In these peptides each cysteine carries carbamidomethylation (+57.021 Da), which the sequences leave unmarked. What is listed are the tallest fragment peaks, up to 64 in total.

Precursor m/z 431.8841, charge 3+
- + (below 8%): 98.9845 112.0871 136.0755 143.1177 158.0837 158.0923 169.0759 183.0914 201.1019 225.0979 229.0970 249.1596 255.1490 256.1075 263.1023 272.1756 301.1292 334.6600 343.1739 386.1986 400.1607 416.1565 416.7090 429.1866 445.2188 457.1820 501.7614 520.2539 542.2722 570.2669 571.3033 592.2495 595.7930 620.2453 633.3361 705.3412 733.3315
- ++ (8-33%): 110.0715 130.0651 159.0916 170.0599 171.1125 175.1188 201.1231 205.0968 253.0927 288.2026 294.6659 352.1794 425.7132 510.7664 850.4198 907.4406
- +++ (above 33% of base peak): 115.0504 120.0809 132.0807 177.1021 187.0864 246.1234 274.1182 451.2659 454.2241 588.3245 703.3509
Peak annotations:
mz,ion
175.1188,y1
288.2026,y2
451.2659,y3
588.3245,y4
294.6659,y4++
703.3509,y5
352.1794,y5++
850.4198,y6
425.7132,y6++
907.4406,y7
454.2241,y7++
510.7664,y8++
274.1182,b2
158.0923,y1-NH3
571.3033,y4-NH3
343.1739,y5-H2O++
416.7090,y6-H2O++
445.2188,y7-H2O++
501.7614,y8-H2O++
256.1075,b2-H2O
246.1234,a2
143.1177,int LG-CO
171.1125,int LG
177.1021,int GF-CO
205.0968,int GF
225.0979,int DH-CO
253.0927,int DH
263.1023,int FD
301.1292,int HY
400.1607,int FDH
416.1565,int DHY
457.1820,int GFDH
110.0715,immonium H
112.0871,immonium R-NH3
120.0809,immonium F
136.0755,immonium Y
159.0916,immonium W
Call: SWLGFDHYIR - 99%
Elemental formula: C62H84N16O15; Mass error: +0.2 ppm; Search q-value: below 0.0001; Protein: Tumor necrosis factor ligand superfamily member 10 (A0A8C4H9Z6); Taxon: Dicentrarchus labrax; Precursor neutral mass: 1292.630 Da

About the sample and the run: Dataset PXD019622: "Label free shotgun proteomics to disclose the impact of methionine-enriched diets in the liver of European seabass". Source organism: Dicentrarchus labrax. Recorded for this sample: material: liver; time: 85 days of feeding. The enzyme used for digestion was trypsin. Data were collected on Q Exactive.